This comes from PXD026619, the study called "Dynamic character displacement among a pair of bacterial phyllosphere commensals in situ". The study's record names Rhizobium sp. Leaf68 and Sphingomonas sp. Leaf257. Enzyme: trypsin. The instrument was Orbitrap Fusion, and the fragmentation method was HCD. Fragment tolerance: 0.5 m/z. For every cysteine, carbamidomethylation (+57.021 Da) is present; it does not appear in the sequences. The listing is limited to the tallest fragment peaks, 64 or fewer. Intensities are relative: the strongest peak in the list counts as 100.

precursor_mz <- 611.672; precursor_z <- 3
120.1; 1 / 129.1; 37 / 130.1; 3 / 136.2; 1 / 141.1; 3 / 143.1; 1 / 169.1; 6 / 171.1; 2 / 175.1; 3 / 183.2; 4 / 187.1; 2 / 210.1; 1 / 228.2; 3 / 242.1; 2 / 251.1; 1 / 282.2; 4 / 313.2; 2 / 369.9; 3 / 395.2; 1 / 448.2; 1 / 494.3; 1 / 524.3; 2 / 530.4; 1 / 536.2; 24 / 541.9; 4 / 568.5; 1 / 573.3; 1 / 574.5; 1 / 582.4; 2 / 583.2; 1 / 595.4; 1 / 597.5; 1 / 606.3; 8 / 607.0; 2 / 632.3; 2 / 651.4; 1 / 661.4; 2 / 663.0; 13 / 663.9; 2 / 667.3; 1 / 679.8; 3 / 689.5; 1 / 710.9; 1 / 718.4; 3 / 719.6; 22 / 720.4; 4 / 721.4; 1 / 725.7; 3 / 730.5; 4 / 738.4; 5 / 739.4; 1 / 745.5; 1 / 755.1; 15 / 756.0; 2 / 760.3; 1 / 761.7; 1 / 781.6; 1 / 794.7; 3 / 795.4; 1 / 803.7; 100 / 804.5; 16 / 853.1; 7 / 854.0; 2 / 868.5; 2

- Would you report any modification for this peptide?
  No.

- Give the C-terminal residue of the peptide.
  Arginine, i.e. R.

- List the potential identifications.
  KVPALLETAGDRPFYR (0.99)

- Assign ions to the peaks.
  {"175.1": "y1", "228.2": "b2", "369.9": "y5 2+", "536.2": "y14 3+", "541.9": "y9 2+", "582.4": "y4", "583.2": "y4 iso1", "606.3": "y10 2+", "663.0": "y11 2+", "719.6": "y12 2+", "738.4": "y5", "739.4": "y5 iso1", "755.1": "y13 2+", "803.7": "y14 2+", "853.1": "y15 2+"}